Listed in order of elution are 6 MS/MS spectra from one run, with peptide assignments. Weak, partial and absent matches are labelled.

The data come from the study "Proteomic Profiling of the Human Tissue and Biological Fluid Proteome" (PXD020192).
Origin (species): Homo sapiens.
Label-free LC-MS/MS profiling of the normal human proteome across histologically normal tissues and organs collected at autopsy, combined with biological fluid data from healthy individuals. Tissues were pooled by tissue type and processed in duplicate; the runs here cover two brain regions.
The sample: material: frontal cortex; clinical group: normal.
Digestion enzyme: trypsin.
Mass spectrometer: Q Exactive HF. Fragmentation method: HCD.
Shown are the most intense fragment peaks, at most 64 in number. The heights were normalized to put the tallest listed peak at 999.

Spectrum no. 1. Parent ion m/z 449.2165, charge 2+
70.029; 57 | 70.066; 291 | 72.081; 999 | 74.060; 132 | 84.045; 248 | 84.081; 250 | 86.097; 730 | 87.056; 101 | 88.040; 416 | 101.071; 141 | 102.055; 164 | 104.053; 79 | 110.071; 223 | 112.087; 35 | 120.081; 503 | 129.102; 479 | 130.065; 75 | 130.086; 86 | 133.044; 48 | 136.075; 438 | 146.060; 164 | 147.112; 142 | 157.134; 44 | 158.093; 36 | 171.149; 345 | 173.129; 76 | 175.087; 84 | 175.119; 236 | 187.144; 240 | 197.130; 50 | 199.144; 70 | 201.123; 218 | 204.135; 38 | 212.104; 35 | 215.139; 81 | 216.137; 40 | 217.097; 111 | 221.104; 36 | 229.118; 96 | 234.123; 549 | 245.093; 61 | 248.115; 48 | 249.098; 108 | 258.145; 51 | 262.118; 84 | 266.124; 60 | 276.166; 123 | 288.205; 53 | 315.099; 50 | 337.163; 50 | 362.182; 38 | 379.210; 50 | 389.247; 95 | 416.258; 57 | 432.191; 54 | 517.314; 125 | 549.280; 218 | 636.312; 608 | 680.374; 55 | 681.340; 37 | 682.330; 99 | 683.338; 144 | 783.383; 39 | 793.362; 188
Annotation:
175.12  y1 +R
276.17  y2 +T
389.25  y3 +L
549.28  y4 +C(cam)
636.31  y5 +S
783.38  y6 +F
262.12  b2 +NF
158.09  y1-NH3
245.09  b2-NH3
87.06  a1
234.12  a2
74.06  imm(T)
86.10  imm(L/I)
112.09  imm(R-NH3)
120.08  imm(F)
133.04  imm(C(cam))
Assignment: NFSC(cam)LTR 0.99
Elemental formula: C37H60N12O12S; Error: +1.1 ppm; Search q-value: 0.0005; Source protein: Malate dehydrogenase, cytoplasmic (MDH1, P40925); Protein's organism: Homo sapiens

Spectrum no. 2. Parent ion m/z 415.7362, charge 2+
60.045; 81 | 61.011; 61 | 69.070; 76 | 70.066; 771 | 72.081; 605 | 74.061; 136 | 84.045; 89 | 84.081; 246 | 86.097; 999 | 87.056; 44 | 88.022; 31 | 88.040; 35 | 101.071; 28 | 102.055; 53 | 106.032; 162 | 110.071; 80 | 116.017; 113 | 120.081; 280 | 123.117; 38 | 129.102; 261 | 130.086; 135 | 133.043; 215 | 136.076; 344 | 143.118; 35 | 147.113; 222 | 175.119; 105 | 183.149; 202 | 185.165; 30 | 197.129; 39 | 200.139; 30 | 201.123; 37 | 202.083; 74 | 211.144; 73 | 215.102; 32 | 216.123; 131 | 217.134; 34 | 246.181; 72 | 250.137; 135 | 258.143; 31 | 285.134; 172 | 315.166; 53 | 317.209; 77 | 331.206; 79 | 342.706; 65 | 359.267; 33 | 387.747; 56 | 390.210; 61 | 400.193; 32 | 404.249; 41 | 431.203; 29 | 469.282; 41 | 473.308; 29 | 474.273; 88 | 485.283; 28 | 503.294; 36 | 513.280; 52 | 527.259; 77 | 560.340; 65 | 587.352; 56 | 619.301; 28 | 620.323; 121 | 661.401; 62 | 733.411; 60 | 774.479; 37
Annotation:
147.11  y1 +K
404.25  y3 +KE
620.32  y5 +TD
733.41  y6 +L
211.14  b2 +PL
129.10  y1-H2O
130.09  y1-NH3
258.14  y2-H2O
183.15  a2
70.07  imm(P)
74.06  imm(T)
84.05  imm(E-H2O)
84.08  imm(K-NH3)
86.10  imm(L/I)
88.04  imm(D)
102.06  imm(E)
Assignment: PLTDKEK 0.55 or something unlisted 0.45

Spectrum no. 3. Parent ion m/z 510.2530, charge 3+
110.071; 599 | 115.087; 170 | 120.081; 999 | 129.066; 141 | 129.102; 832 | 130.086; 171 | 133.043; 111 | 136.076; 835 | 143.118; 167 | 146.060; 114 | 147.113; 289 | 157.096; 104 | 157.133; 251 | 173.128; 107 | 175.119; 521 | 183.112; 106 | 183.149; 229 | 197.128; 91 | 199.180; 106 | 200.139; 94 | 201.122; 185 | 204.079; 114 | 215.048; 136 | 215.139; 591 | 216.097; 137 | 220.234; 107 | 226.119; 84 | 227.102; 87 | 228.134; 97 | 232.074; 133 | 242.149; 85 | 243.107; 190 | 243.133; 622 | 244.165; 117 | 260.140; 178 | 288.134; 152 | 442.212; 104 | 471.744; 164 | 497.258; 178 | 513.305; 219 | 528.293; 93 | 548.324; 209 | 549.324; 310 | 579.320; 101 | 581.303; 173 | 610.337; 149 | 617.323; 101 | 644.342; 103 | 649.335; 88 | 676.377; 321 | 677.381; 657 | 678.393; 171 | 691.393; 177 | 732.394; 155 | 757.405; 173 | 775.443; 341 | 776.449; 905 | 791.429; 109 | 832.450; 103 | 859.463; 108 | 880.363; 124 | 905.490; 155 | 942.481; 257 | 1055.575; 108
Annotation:
175.12  y1 +R
497.26  y3 +QH(cam)
610.34  y4 +L
757.41  y5 +F
942.48  y7 +GQ
471.74  y7^2
1055.58  y8 +L
528.29  y8^2
649.34  y10^2 +NQ
232.07  b2 +AC(cam)
204.08  a2
110.07  imm(H)
120.08  imm(F)
133.04  imm(C(cam))
Assignment: AC(cam)NQLGQFLQH(cam)R 0.75 or something unlisted 0.25

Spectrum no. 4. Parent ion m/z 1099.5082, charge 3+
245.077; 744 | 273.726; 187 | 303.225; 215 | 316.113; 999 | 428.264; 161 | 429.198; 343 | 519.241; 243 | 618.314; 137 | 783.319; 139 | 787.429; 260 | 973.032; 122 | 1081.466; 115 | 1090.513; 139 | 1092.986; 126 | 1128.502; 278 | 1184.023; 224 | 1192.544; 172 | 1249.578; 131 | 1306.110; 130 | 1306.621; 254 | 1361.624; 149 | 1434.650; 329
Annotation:
519.24  y4
618.31  y5 +V
1092.99  y18^2
1128.50  y19^2 +A
1192.54  y20^2 +Q
1306.11  y22^2 +NI
1434.65  y24^2 +EQ
245.08  b2 +DE
316.11  b3 +A
429.20  b4 +L
1184.02  y20-NH3^2
1361.62  y23-NH3^2
783.32  b7-NH3
1306.62  y22^2 M+1
Assignment: DEALEQNIQALEEN(deam)HQTQEQESLVQEDK 0.45 or DEALEQNIQALEENHQTQ(deam)EQESLVQEDK 0.15 or DEALEQNIQALEENHQTQEQ(deam)ESLVQEDK 0.15 or DEALEQNIQALEENHQ(deam)TQEQESLVQEDK 0.10 or something unlisted 0.15

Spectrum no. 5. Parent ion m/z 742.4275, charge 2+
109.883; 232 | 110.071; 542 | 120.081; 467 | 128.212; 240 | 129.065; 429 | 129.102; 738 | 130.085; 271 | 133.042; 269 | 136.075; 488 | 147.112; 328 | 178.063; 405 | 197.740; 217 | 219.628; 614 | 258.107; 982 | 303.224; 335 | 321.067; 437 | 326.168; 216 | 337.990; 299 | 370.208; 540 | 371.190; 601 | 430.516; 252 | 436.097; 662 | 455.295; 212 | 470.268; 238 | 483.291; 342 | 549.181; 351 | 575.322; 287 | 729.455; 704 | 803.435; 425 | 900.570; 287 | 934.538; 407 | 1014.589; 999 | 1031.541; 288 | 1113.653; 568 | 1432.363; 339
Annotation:
147.11  y1 +K
729.46  y6
1014.59  y9 +DAV
1113.65  y10 +V
129.07  b2 +GA
258.11  b3 +E
371.19  b4 +L
129.10  y1-H2O
130.09  y1-NH3
470.27  internal DVVR
Assignment: GAELVDAVLDVVRK 0.90
Elemental formula: C65H114N18O21; Error: -0.1 ppm; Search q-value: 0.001

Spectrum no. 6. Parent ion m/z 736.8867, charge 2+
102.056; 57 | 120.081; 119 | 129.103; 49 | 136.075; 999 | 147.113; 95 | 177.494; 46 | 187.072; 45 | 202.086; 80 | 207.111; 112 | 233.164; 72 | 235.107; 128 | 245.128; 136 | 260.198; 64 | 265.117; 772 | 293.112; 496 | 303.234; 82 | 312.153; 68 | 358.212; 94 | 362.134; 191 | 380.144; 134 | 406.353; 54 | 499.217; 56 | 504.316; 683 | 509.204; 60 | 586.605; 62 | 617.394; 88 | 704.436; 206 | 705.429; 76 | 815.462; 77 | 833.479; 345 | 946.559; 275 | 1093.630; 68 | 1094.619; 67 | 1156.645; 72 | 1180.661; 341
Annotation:
147.11  y1 +K
260.20  y2 +L
504.32  y4 +PF
617.39  y5 +L
704.44  y6 +S
833.48  y7 +E
946.56  y8 +I
1093.63  y9 +F
1180.66  y10 +S
293.11  b2 +YE
380.14  b3 +S
129.10  y1-H2O
815.46  y7-H2O
362.13  b3-H2O
509.20  b4-H2O
265.12  a2
207.11  internal SF-CO
235.11  internal SF
245.13  internal PF
358.21  internal LPF
102.06  imm(E)
120.08  imm(F)
136.08  imm(Y)
Assignment: YESFIESLPFLK 0.99
Elemental formula: C72H105N13O20; Error: -0.7 ppm; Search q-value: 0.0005; Source protein: cAMP-dependent protein kinase type II-beta regulatory subunit (PRKAR2B, P31323); Protein's organism: Homo sapiens